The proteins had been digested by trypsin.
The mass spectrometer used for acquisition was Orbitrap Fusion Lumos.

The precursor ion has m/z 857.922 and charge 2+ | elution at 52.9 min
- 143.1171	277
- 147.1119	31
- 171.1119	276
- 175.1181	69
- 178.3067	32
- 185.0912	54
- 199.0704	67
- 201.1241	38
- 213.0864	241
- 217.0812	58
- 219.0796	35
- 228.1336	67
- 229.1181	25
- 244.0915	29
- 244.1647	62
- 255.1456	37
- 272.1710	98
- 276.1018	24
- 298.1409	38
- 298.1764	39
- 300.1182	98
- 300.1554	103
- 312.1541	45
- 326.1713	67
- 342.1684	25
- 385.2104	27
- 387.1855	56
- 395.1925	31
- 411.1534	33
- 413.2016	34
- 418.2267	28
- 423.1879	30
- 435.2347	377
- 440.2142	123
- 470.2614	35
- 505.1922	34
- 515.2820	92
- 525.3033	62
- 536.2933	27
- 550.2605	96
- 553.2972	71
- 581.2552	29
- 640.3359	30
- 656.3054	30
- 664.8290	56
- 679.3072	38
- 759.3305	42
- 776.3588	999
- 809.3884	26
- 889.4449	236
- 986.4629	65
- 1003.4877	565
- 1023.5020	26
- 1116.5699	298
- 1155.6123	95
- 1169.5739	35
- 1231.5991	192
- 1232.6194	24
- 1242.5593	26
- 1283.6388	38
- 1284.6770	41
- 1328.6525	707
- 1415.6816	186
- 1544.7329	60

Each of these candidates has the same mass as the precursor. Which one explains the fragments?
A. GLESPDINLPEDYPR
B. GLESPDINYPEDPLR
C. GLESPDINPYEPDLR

A = GLESPDINLPEDYPR. b and y ion matches: 17 for A, 12 for B and 12 for C.

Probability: 99%
Labelled peaks: [(776.36, "y6"), (1328.65, "y11"), (1003.49, "y8"), (435.23, "y3"), (1116.57, "y9"), (143.12, "a2"), (171.11, "b2"), (213.09, "int(PD)"), (889.44, "y7"), (1231.60, "y10"), (1415.68, "y12"), (440.21, "int(PDIN)"), (300.16, "b3"), (300.12, "int(SPD)"), (272.17, "y2"), (550.26, "y4"), (553.30, "int(PDINL)"), (175.12, "y1"), (199.07, "int(ES-18)"), (326.17, "int(PDI)"), (228.13, "int(IN)"), (986.46, "y8-17"), (1544.73, "y13"), (217.08, "int(ES)"), (664.83, "y11(2+)"), (387.19, "b4"), (185.09, "int(SP)"), (759.33, "y6-17"), (201.12, "int(DI-28)"), (679.31, "y5"), (255.15, "y2-17"), (505.19, "int(PEDY)"), (413.20, "int(SPDI)"), (656.31, "y11-17(2+)"), (581.26, "b6-18"), (229.12, "int(DI)")]